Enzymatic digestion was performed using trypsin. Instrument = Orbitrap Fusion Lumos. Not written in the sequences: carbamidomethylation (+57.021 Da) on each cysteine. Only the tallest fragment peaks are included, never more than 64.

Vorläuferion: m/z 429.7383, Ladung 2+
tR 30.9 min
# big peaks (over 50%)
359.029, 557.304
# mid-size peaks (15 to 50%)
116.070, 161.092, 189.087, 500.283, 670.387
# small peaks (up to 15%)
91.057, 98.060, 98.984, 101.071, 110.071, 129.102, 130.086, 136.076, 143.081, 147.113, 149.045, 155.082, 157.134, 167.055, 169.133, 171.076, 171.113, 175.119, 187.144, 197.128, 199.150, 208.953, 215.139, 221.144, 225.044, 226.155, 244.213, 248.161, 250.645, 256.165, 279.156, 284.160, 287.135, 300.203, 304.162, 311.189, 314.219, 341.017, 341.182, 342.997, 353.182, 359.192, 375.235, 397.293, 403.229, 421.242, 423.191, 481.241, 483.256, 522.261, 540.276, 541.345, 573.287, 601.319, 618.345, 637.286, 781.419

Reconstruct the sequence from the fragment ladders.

The 2+ precursor ion, m/z 429.7383, has neutral mass 857.462 Da.

For the y series, read from the C-terminus and start from water plus a proton (19.018):
y1 175.119: +156.101 = R
y2 304.162: +129.043 = E
y3 403.229: +99.067 = V
y4 500.283: +97.054 = P
y5 557.304: +57.021 = G
y6 670.387: +113.083 = L/I
MH+ - last y ion: 188.08 = a gap that could be S + T

Reading from the N-terminal end, the b series starts at a proton (1.007):
b2 189.087: +188.080 = a gap that could be G + M, or S + T
b4 359.192: +170.105 = a gap that could be A + V, or G + L/I

From these steps alone: [gap 188.080]LGPVER. L is written for L/I.

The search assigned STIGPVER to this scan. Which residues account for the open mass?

188.080 = ST (calculated 188.080)
Peptide mass: 857.461 Da (calculated).

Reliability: 99%
Assignments: y1 (175.119), y2 (304.162), y3 (403.229), y4 (500.283), y4^2 (250.645), y5 (557.304), y5^2 (279.156), y6 (670.387), b2 (189.087), b4 (359.192), y2-NH3 (287.135), y4-NH3 (483.256), y5-NH3 (540.276), b2-H2O (171.076), b3-H2O (284.160), b4-H2O (341.182), a2 (161.092), internal-GP (155.082), internal-PV-CO (169.133), internal-IG (171.113), internal-TI-CO (187.144), internal-PV (197.128), internal-TI (215.139)